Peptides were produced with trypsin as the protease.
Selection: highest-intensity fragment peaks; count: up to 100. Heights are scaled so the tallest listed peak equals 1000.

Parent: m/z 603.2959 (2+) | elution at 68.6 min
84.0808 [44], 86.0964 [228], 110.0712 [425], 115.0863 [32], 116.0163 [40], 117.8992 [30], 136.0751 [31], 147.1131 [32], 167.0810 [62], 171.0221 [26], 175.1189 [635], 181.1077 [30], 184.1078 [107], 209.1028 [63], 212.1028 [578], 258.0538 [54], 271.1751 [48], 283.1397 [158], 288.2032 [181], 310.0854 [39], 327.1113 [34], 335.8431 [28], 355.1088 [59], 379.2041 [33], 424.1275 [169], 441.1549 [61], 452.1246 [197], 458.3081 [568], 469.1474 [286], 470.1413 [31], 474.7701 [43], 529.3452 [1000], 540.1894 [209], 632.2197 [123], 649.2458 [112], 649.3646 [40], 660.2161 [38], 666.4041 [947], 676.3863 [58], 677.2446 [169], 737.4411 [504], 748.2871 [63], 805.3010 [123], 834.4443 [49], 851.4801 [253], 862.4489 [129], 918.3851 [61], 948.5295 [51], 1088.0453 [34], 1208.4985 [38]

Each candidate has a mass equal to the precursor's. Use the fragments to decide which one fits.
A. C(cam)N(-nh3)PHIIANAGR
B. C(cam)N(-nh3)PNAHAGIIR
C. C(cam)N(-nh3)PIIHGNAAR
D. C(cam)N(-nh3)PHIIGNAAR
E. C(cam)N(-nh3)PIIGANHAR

Candidate B: C(cam)N(-nh3)PNAHAGIIR. Matches among the b and y ions: 6 for A, 17 for B, 6 for C, 6 for D and 6 for E.

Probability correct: 0.90
Identified fragments:
mz,ion
175.1189,y1
288.2032,y2
458.3081,y4
529.3452,y5
666.4041,y6
737.4411,y7
851.4801,y8
948.5295,y9
474.7701,y9^2+
258.0538,b2
355.1088,b3
469.1474,b4
540.1894,b5
677.2446,b6
748.2871,b7
805.3010,b8
918.3851,b9
271.1751,y2-17
834.4443,y8-17
452.1246,b4-17
660.2161,b6-17
327.1113,a3
441.1549,a4
649.2458,a6
181.1077,internal-AH-28
184.1078,internal-PN-28
209.1028,internal-AH
212.1028,internal-PN
283.1397,internal-PNA
86.0964,imm L/I
110.0712,imm H